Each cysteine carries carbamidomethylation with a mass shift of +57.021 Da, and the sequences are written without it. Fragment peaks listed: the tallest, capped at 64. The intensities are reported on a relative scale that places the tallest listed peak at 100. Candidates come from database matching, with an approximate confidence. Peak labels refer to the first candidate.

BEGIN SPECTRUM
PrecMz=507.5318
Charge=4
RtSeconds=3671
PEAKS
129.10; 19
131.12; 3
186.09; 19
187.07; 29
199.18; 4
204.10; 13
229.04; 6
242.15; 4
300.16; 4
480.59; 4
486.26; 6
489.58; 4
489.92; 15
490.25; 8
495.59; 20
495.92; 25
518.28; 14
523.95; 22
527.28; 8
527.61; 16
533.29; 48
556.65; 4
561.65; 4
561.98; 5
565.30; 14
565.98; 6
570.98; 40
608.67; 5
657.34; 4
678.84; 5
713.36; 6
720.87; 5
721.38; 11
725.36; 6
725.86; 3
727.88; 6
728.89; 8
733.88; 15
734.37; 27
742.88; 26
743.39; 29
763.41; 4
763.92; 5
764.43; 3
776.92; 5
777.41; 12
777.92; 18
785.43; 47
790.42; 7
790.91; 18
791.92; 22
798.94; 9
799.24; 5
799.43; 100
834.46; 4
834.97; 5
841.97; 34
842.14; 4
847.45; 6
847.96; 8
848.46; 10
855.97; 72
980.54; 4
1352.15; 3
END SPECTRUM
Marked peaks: 204.10 = y2; 980.54 = b9; 742.88 = b13^2; 495.59 = b13^3; 799.43 = b14^2; 533.29 = b14^3; 855.97 = b15^2; 570.98 = b15^3; 608.67 = b16^3; 186.09 = y2-18; 187.07 = y2-17; 300.16 = y3-17; 763.92 = y13-18^2; 733.88 = b13-18^2; 734.37 = b13-17^2; 790.42 = b14-18^2; 790.91 = b14-17^2; 847.45 = b15-17^2; 242.15 = LQ internal; 495.92 = b13^3+i; 743.39 = b13^2+i; 847.96 = b15-17^2+i; 848.46 = b15-17^2+2i
Assignment: KGAPERILDRCSTILLQG
Confidence: 90%
Close rivals: none in contention
Modifications: only the fixed ones
Formula: C86H151N27O27S
Monoisotopic mass: 2026.0993 Da
Precursor error: -0.6 ppm
Explained intensity: 58%
Bond coverage: 5 of 17
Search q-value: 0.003
Source protein: Sodium/potassium-transporting ATPase subunit alpha-3 (ATP1A3, P13637)

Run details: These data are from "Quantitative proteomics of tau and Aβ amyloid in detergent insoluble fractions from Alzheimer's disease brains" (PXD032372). Sampled organism(s): Homo sapiens. Sample conditions: material: frontal cortex; clinical group: Alzheimer's disease. Proteins were cut into peptides with Lys-N. Measured on Orbitrap Eclipse (HCD).